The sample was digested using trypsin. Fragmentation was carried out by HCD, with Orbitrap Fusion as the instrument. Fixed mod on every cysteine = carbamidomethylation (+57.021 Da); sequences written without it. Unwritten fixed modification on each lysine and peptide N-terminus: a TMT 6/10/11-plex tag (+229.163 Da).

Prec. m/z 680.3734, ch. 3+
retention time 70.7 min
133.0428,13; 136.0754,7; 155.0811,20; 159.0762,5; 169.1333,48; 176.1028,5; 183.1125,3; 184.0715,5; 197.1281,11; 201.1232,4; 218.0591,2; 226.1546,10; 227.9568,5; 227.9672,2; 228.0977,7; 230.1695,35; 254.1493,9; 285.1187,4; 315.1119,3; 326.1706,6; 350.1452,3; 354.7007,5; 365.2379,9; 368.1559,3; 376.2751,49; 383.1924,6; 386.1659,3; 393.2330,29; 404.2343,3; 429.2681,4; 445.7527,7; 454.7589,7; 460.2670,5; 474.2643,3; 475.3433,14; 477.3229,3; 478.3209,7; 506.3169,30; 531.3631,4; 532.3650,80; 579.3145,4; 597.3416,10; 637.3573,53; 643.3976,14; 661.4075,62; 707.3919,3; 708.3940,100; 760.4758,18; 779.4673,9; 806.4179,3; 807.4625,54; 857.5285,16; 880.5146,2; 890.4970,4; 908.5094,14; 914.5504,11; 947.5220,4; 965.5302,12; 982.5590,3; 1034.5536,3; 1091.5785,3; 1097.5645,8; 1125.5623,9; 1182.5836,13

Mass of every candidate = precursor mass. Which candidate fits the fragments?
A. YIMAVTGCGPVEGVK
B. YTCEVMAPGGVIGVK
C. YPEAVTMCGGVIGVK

A, peptide YIMAVTGCGPVEGVK. b and y ions matched to peaks: 17 for A, 4 for B and 5 for C.

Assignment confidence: 99%
What each peak is: 376.2751 is y1 +K; 475.3433 is y2 +V; 532.3650 is y3 +G; 661.4075 is y4 +E; 760.4758 is y5 +V; 857.5285 is y6 +P; 429.2681 is y6^2; 914.5504 is y7 +G; 393.2330 is b1 +Y; 506.3169 is b2 +I; 637.3573 is b3 +M; 708.3940 is b4 +A; 807.4625 is b5 +V; 908.5094 is b6 +T; 965.5302 is b7 +G; 1125.5623 is b8 +C; 1182.5836 is b9 +G; 643.3976 is y4-18; 890.4970 is b6-18; 947.5220 is b7-18; 365.2379 is a1; 478.3209 is a2; 779.4673 is a5; 880.5146 is a6; 1097.5645 is a8; 155.0811 is internal-GP; 159.0762 is internal-TG; 169.1333 is internal-PV-28; 183.1125 is internal-VT-18; 197.1281 is internal-PV; 201.1232 is internal-VT; 218.0591 is internal-GC; 254.1493 is internal-GPV; 315.1119 is internal-CGP; 326.1706 is internal-PVE; 383.1924 is internal-GPVE; 133.0428 is immonium C(cam); 136.0754 is immonium Y; 230.1695 is whole tag